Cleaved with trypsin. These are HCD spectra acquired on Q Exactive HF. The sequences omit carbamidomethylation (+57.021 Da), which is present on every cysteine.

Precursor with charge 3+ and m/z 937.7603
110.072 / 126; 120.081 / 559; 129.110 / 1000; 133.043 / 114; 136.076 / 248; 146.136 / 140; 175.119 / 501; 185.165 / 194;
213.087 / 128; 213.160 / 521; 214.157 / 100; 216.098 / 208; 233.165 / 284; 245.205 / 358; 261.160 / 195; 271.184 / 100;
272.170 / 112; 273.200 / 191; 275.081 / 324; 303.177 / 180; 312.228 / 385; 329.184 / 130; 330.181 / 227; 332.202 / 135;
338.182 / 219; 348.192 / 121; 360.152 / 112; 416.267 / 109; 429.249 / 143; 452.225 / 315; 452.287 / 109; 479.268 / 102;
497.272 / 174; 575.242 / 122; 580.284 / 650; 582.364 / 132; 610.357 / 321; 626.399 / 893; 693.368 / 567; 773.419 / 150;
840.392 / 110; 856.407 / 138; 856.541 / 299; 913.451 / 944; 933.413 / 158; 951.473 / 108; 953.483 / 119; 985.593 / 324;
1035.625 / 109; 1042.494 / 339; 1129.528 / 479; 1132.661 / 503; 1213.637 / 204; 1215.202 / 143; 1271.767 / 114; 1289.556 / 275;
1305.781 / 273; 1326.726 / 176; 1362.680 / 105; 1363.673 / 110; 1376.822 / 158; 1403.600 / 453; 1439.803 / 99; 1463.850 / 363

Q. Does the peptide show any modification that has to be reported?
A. No, none.

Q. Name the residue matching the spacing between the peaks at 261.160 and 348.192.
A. Subtraction gives 87.032, which matches the residue mass of serine (S) (87.032).

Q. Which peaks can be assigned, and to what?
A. 175.119 (y1 +R); 338.182 (y2 +Y); 452.225 (y3 +N); 580.284 (y4 +Q); 693.368 (y5 +I); 913.451 (y7 +GY); 1042.494 (y8 +E); 1129.528 (y9 +S); 1289.556 (y10 +C); 1403.600 (y11 +N); 261.160 (b2 +FL); 348.192 (b3 +S); 933.413 (b8); 330.181 (b3-H2O); 429.249 (b4-H2O); 233.165 (a2); 329.184 (int SQI); 360.152 (int PDF); 575.242 (int PDFSQ); 120.081 (immonium F); 133.043 (immonium C(cam)); 136.076 (immonium Y)

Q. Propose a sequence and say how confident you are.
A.
* FLSVCNPDFSQINCSEGYIQNYR (99%)

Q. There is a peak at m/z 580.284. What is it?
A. m/z 580.284, ion y4, the last 4 residues (QNYR), charge 1+.

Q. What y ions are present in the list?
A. y1, y2, y3, y4, y5, y7, y8, y9, y10 and y11.

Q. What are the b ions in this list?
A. b2, b3 and b8.